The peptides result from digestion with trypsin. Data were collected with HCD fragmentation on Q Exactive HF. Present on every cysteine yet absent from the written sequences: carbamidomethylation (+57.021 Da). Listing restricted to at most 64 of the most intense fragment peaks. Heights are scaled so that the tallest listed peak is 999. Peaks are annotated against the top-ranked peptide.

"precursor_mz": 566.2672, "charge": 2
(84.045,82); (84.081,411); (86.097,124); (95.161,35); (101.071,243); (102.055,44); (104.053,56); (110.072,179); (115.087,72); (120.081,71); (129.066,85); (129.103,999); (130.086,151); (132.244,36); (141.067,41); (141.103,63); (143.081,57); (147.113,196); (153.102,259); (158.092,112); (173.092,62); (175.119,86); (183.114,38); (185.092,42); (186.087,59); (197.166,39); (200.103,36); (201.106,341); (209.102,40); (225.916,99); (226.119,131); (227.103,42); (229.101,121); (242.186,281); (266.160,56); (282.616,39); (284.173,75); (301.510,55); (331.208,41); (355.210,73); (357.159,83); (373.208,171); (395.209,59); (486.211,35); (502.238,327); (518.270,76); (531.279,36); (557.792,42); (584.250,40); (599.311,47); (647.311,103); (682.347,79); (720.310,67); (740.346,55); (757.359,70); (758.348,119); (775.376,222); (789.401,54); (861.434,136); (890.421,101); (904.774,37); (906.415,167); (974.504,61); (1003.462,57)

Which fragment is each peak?
mz,ion
129.103,y_1-H2O
84.081,K-NH3 immonium
502.238,y_8²⁺
101.071,a_2
775.376,y_6
147.113,y_1
110.072,H immonium
906.415,y_7
130.086,y_1-NH3
226.119,b_3
758.348,y_6-NH3
647.311,y_5
129.066,b_2
357.159,b_4
84.045,E-H2O immonium
518.270,y_4
284.173,y_2
355.210,y_3
757.359,y_6-H2O
1003.462,y_8
266.160,y_2-H2O
104.053,M immonium
102.055,E immonium

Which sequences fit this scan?
GAPMQEYAHK
Confidence: 0.99
Runners-up: -